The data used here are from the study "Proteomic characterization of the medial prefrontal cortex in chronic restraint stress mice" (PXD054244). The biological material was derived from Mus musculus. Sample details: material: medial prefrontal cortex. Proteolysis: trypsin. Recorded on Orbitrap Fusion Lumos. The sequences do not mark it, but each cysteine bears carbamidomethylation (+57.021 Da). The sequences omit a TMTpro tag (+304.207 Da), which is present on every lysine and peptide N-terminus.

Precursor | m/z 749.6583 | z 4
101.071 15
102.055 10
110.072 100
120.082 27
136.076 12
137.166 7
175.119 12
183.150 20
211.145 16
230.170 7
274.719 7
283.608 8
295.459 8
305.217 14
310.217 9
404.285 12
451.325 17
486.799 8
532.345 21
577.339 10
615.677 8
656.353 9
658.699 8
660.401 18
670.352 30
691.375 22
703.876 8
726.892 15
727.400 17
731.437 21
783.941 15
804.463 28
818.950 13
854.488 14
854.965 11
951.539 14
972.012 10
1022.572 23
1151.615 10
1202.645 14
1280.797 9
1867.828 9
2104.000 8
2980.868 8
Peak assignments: 175.119 is y(1); 577.339 is y(5); 691.375 is y(6); 804.463 is y(7); 951.539 is y(8); 1022.572 is y(9); 1151.615 is y(10); 404.285 is b(1); 532.345 is b(2); 660.401 is b(3); 731.437 is b(4); 1202.645 is b(8); 670.352 is b(9)²⁺; 726.892 is b(10)²⁺; 818.950 is b(12)²⁺; 854.488 is b(13)²⁺; 615.677 is b(14)³⁺; 658.699 is b(15)³⁺; 101.071 is Imm-Q; 102.055 is Imm-E; 110.072 is Imm-H; 120.082 is Imm-F; 305.217 is whole tag; 727.400 is b(10)²⁺ isotope
Match: VQQAQDLDHIIAAHEAFLNTITSR, probability 99%
PTMs: only the fixed ones
Calculated monoisotopic mass: 2994.5848 Da
Mass error: +6.4 ppm
Backbone bonds with an ion: 16 of 23
Measured neutral mass: 2994.604 Da
Order taken from the database: Q5-D8, I11-A12, T20-S23